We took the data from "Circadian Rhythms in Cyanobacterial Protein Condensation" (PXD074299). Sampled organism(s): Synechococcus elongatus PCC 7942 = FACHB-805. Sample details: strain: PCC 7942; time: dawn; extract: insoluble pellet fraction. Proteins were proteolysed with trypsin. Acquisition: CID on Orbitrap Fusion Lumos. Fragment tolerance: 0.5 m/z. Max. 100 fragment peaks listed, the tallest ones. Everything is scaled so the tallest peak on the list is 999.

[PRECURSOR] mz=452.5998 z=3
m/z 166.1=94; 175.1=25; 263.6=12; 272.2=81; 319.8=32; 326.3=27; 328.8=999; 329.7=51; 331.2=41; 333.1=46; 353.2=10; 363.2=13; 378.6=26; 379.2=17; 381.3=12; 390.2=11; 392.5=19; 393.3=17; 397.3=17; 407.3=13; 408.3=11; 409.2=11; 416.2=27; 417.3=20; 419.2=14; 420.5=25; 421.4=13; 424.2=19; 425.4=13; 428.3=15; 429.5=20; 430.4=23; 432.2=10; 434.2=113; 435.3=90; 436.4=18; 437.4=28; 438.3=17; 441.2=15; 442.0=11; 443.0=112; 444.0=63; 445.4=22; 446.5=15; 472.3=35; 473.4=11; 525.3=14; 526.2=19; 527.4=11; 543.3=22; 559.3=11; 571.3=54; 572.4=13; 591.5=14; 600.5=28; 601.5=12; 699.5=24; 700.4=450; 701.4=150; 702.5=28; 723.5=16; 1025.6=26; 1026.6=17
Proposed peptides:
1) [TMT6plex]-IEIDIPN[Deamidated]RR 99%
Modifications: a TMT 6/10/11-plex tag on the N-terminus and deamidation on N7
Calculated mass: 1354.7772 Da
Precursor error: +0.3 ppm
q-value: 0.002
Protein's organism: Synechococcus elongatus
Measured neutral mass: 1354.778 Da
Order not fixed by the main ion series: I1-E2, I3-D4, P6-N7
Fragment annotation: 328.8 -> y5^2+; 700.4 -> b4; 701.4 -> b4 isotope; 443.0 -> y7^2+; 166.1 -> y2^2+; 272.2 -> y4^2+; 331.2 -> y2; 472.3 -> b2; 1025.6 -> b7; 175.1 -> y1; 543.3 -> y4; 1026.6 -> b7 isotope; 473.4 -> b2 isotope